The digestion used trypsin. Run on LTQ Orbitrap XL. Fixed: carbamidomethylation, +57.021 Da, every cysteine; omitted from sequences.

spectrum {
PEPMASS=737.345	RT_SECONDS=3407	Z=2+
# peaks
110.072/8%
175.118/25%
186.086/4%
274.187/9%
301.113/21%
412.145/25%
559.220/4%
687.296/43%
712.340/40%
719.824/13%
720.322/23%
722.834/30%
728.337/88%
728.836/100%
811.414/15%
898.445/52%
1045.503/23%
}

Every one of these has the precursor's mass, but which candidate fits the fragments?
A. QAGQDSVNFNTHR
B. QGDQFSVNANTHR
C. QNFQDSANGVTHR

B, which is QGDQFSVNANTHR. Series b and y, matched ions: 1 for A, 7 for B and 1 for C.

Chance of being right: 99%
Fragment ions:
| m/z | ion |
|---|---|
| 175.118 | y(1) |
| 712.340 | y(6) |
| 811.414 | y(7) |
| 898.445 | y(8) |
| 1045.503 | y(9) |
| 186.086 | b(2) |
| 301.113 | b(3) |
| 412.145 | b(4)-NH3 |
| 728.337 | precursor-H2O^2 |
| 110.072 | immonium H |
| 728.836 | precursor-H2O^2 iso1 |